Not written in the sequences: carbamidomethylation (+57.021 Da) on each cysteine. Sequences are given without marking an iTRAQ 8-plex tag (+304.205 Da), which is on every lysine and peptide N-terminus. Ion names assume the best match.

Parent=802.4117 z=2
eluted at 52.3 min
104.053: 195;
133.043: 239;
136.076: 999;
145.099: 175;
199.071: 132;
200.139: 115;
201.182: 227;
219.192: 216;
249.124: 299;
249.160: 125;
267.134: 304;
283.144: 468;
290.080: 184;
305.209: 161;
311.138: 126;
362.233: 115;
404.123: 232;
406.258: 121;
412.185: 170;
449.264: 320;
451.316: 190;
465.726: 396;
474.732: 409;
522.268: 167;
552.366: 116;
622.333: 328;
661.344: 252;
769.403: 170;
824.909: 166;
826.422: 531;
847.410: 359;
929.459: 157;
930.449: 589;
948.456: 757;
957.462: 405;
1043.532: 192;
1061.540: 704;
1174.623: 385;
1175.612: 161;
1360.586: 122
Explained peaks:
y2+ +FT	267.134
b1+ +G	362.233
b2+ +S	449.264
b4+ +PD	661.344
b6+ +AD	847.410
b7+ +T	948.456
b8+ +I	1061.540
b9+ +I	1174.623
y2-H2O+	249.124
y3-H2O+	412.185
b7-H2O+	930.449
b8-H2O+	1043.532
int(YF-CO)	283.144
int(YF)	311.138
immonium Y	136.076
Candidates, best first:
1) GSPDADTIIYFT, 99%
Modifications: only the fixed ones; Chemical formula: C66[13C]7H110N15[15N]O24; Theoretical neutral mass: 1602.8084 Da; Error: +0.3 ppm; From protein: Translocon-associated protein subunit alpha (C7M84_024914, A0A423TZN8); Taxon: Penaeus vannamei; Neutral mass: 1602.809 Da

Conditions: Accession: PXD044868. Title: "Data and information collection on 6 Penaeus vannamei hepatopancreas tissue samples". The sample was sourced from Penaeus vannamei. The sample: material: hepatopancreas; treatment: white spot syndrome virus infection; time: 12 h post infection. The sample was digested using trypsin. The peptides were measured on Q Exactive HF.